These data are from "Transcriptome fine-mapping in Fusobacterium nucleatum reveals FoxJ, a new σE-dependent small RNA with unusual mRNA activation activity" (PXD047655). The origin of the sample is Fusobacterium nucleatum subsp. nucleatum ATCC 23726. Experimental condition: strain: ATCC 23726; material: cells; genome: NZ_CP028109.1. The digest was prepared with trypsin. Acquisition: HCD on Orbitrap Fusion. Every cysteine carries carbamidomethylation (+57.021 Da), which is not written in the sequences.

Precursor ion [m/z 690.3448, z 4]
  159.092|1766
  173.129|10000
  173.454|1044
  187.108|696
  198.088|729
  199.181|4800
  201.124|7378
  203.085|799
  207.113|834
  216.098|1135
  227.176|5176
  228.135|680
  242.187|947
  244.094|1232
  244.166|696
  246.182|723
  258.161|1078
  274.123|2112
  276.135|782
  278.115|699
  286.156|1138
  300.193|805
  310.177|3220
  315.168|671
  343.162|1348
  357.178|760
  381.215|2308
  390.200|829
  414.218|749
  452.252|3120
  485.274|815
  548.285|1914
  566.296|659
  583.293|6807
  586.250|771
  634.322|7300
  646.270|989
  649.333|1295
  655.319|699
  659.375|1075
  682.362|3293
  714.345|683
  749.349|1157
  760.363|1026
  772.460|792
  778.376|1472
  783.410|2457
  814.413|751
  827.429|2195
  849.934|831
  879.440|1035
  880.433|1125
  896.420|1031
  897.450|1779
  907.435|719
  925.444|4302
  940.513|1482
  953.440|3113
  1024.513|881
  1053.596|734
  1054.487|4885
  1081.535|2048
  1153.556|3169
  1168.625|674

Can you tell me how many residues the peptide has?
24 residues in total.

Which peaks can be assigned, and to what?
310.177: y2 | 381.215: y3 | 452.252: y4 | 583.293: y5 | 682.362: y6 | 783.410: y7 | 897.450: y8 | 242.187: b2 | 485.274: b4 | 827.429: b7 | 414.218: b7^2 | 940.513: b8 | 1053.596: b9 | 1168.625: b10 | 814.413: b14^2 | 849.934: b15^2 | 879.440: y8-H2O | 880.433: y8-NH3 | 274.123: int(MAA) | 315.168: int(NTV) | 343.162: int(LND) | 357.178: int(NEL)

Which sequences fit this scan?
IKNELNDLIDKDSEAYNTVMAAYK
Posterior probability: 0.99
Other contenders: n/a

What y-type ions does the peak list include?
y2, y3, y4, y5, y6, y7 and y8.

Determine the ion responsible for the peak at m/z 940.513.
The ion b8 gives the peak at m/z 940.513; it corresponds to the first 8 residues (IKNELNDL), charge 1+.